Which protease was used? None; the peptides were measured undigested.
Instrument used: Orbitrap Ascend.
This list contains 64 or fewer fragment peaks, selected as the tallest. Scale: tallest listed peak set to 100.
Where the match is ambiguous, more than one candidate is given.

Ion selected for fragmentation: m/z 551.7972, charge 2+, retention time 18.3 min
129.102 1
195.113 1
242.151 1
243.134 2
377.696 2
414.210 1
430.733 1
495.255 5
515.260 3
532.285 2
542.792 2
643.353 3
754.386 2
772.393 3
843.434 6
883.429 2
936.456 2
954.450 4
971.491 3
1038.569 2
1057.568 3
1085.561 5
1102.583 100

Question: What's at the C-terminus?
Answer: That is leucine or isoleucine (L/I).

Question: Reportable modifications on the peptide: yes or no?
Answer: Nope.

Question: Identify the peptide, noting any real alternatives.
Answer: RQETKEAQL
Posterior probability: 0.99

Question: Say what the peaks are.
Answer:
  242.151 y2-H2O
  243.134 y2-NH3
  377.696 b6-H2O^2+
  414.210 b3
  515.260 b4
  542.792 parent-H2O^2+
  643.353 b5
  754.386 b6-H2O
  772.393 b6
  843.434 b7
  971.491 b8
  1102.583 parent

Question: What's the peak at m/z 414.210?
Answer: The peak at m/z 414.210 belongs to b3, i.e. the first 3 residues (RQE), charge 1+.